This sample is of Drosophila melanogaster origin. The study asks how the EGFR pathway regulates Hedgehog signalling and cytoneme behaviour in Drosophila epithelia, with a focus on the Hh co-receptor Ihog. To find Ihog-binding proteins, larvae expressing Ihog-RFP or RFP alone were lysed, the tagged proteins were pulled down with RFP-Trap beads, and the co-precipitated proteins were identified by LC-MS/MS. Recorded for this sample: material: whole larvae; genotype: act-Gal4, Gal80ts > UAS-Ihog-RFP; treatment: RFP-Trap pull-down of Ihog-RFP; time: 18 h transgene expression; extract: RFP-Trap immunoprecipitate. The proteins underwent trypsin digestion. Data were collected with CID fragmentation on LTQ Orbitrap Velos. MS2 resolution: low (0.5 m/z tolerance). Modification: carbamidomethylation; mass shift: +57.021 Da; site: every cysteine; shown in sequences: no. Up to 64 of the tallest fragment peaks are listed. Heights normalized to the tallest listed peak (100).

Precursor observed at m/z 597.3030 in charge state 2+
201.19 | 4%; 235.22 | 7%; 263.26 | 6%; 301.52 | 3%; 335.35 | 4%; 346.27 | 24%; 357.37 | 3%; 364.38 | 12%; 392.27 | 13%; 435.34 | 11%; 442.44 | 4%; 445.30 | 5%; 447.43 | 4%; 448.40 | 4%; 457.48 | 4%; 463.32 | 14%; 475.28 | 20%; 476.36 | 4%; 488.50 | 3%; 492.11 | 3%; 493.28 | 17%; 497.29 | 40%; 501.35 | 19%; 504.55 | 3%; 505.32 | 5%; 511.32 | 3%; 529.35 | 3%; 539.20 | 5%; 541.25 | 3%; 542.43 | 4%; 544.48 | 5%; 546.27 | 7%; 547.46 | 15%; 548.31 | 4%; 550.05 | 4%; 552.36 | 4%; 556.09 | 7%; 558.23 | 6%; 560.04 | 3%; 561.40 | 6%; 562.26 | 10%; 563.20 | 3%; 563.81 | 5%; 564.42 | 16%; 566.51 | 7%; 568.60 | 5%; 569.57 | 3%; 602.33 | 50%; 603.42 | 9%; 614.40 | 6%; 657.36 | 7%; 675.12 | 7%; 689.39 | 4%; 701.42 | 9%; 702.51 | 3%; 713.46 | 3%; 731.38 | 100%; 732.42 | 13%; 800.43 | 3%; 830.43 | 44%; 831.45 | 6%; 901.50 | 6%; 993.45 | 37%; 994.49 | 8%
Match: VTYVEPGLCR
Reliability: 99%
Next best: none
Chemical formula: C52H84N14O16S
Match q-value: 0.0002
Neutral mass: 1192.591 Da
Residues the ladder does not order: V1-T2, G7-R10
Interpreted peaks:
505.32 y4
602.33 y5
731.38 y6
830.43 y7
993.45 y8
497.29 y8++
201.19 b2
364.38 b3
463.32 b4
689.39 b6
713.46 y6-H2O
346.27 b3-H2O
445.30 b4-H2O
435.34 a4
564.42 a5
603.42 y5 iso1
732.42 y6 iso1
994.49 y8 iso1